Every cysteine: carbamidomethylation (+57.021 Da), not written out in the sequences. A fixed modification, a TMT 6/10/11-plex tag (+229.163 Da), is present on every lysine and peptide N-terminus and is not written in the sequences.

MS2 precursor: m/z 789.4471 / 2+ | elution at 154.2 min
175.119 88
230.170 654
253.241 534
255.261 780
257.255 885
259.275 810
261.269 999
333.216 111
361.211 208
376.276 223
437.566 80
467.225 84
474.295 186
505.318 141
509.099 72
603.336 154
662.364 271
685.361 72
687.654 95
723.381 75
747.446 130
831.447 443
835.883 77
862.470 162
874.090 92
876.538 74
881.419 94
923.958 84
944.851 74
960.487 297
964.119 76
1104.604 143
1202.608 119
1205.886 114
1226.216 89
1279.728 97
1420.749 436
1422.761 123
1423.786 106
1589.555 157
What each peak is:
* 376.276 = y1+
* 505.318 = y2+
* 747.446 = y4+
* 862.470 = y5+
* 1104.604 = y7+
* 361.211 = b1+
* 474.295 = b2+
* 603.336 = b3+
* 831.447 = b5+
* 960.487 = b6+
* 1202.608 = b8+
* 333.216 = a1+
* 230.170 = cleaved tag
Top hit: MLELDEIEK
Chance of being right: 0.99
Modified residues: only the fixed ones
Calculated mass: 1576.8788 Da
Precursor mass error: +0.5 ppm
Protein: Proteasome subunit alpha type (MGAL_10B051070, A0A8B6HUT7)
Taxon: Mytilus galloprovincialis

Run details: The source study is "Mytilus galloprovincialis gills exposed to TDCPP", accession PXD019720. The biological material was derived from Mytilus galloprovincialis. Sample conditions: run type: fraction series; material: gills; mixed conditions: control, solvent control (acetone) and TDCPP 10 µg/L at 7 and 28 days; extract: high pH reversed-phase peptide fraction; fraction: fraction 3. Digestion was done with trypsin. MS instrument: LTQ Orbitrap Elite.